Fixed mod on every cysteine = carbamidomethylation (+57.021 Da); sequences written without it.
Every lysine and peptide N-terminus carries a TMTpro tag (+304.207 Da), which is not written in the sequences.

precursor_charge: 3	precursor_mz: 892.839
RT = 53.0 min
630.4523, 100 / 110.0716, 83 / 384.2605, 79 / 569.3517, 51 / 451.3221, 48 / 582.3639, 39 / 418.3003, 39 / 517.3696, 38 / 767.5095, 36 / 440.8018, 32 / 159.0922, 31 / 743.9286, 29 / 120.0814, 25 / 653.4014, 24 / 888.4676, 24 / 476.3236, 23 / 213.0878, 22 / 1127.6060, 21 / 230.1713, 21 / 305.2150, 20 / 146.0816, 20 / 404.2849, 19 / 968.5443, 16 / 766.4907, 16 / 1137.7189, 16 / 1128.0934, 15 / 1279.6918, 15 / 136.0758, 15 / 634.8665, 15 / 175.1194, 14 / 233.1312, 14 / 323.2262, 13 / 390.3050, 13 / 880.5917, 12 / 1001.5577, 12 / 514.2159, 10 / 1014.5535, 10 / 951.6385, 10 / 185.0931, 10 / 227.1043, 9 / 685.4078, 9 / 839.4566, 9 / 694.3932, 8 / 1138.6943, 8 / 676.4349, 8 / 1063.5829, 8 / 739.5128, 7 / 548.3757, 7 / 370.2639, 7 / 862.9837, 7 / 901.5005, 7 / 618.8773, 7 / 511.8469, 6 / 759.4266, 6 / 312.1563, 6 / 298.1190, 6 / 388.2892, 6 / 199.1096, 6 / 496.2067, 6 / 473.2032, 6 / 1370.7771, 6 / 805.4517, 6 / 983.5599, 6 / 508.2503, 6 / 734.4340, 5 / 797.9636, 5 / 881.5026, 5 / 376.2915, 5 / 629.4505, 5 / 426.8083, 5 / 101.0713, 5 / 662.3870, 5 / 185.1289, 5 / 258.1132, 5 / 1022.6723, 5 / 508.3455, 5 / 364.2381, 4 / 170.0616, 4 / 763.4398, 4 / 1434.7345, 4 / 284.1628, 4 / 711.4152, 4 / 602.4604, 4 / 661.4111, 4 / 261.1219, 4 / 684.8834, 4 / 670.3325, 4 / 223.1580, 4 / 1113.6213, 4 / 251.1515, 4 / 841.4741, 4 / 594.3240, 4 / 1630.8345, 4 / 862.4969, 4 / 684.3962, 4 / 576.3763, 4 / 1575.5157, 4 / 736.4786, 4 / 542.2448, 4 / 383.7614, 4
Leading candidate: VLLHLAADPYPDVSDLAMK
Confidence: near certain, 99%
Modified residues: only the fixed ones
Formula: C110[13C]14H200N24[15N]4O34S
Cleavages seen: 16 of 18
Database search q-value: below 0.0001
Protein: Regulatory-associated protein of mTOR (Rptor, Q8K4Q0)
Organism: Mus musculus
Measured neutral mass: 2675.495 Da
Interpreted peaks: imm. H at 110.0716 | imm. Y at 136.0758 | int(DP-CO) at 185.0931 | int(LA) at 185.1289 | int(DP) at 213.0878 | int(LH-CO) at 223.1580 | int(LH) at 251.1515 | tag ion at 305.2150 | int(PDV) at 312.1563 | int(LLH) at 364.2381 | a1 at 376.2915 | b4++ at 384.2605 | b1 at 404.2849 | b5++ at 440.8018 | y1 at 451.3221 | int(DPYP) at 473.2032 | b6++ at 476.3236 | b7++ at 511.8469 | int(PDVSD) at 514.2159 | b2 at 517.3696 | b8++ at 569.3517 | y2 at 582.3639 | a3 at 602.4604 | b3 at 630.4523 | y3 at 653.4014 | a4 at 739.5128 | y4 at 766.4907 | b4 at 767.5095 | b12++ at 805.4517 | b5 at 880.5917 | y5 at 881.5026 | b6 at 951.6385 | y6 at 968.5443 | b7 at 1022.6723 | y9 at 1279.6918
Probable second peptide in the scan: IPEDEIWQPEPESLDVPARPITSTFLER (4+), giving y1 at 175.1194 | b4 at 759.4266 | b5 at 888.4676 | b6 at 1001.5577 | y9 at 1063.5829

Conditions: The sample comes from Mus musculus. Sample conditions: material: medial prefrontal cortex. The digesting enzyme was trypsin. Measurements were performed with Orbitrap Fusion Lumos as the instrument.